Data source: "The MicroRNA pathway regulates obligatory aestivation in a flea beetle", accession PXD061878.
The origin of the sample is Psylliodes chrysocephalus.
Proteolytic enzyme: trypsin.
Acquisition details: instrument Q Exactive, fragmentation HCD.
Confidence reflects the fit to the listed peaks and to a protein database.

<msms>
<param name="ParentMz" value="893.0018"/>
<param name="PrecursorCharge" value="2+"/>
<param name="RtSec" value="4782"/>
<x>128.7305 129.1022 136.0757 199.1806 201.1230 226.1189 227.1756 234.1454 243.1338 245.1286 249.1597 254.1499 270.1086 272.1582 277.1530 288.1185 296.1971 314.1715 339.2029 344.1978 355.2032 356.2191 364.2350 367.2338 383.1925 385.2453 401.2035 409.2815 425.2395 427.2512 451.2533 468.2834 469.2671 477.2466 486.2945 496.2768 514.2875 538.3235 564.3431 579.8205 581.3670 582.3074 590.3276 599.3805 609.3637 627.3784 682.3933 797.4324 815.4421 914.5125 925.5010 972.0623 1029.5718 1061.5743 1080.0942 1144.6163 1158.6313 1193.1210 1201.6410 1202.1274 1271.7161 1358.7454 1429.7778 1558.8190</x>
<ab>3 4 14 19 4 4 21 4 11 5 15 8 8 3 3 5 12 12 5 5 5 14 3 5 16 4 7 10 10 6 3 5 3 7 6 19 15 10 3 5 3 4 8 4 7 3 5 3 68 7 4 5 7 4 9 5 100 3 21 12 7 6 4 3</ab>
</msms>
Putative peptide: ILEASLPFVPQLGWSK, almost certain
PTMs: none | Molecular formula: C86H133N19O22 | Monoisotopic mass: 1783.9873 Da | Mass error: +1.0 ppm | Backbone bonds with an ion: 11 of 15 | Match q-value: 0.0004 | From protein: Ubiquinone biosynthesis protein (PSYICH_LOCUS2967, A0A9P0G906) | Position in protein: 584-599 | Species: Psylliodes chrysocephalus | Measured neutral mass: 1783.989 Da | Stretches of unproven order: P10-Q11, G13-W14, S15-K16
Fragment annotation: [(129.1022, "y(1)-H2O+"), (199.1806, "a(2)+"), (201.1230, "SL internal"), (226.1189, "PQ internal"), (227.1756, "b(2)+"), (234.1454, "y(2)+"), (243.1338, "LE internal"), (245.1286, "PF internal"), (254.1499, "ASL-H2O internal"), (270.1086, "EAS-H2O internal"), (272.1582, "ASL internal"), (288.1185, "EAS internal"), (314.1715, "LEA internal"), (339.2029, "PQL internal"), (344.1978, "PFV internal"), (356.2191, "b(3)+"), (401.2035, "LEAS internal"), (427.2512, "b(4)+"), (477.2466, "y(4)+"), (486.2945, "a(5)+"), (496.2768, "b(5)-H2O+"), (514.2875, "b(5)+"), (579.8205, "y(10)++"), (582.3074, "PQLGW internal"), (590.3276, "y(5)+"), (599.3805, "a(6)+"), (609.3637, "b(6)-H2O+"), (627.3784, "b(6)+"), (682.3933, "PFVPQL internal"), (797.4324, "y(7)-H2O+"), (815.4421, "y(7)+"), (914.5125, "y(8)+"), (1061.5743, "y(9)+"), (1158.6313, "y(10)+"), (1271.7161, "y(11)+"), (1358.7454, "y(12)+"), (1429.7778, "y(13)+"), (1558.8190, "y(14)+")]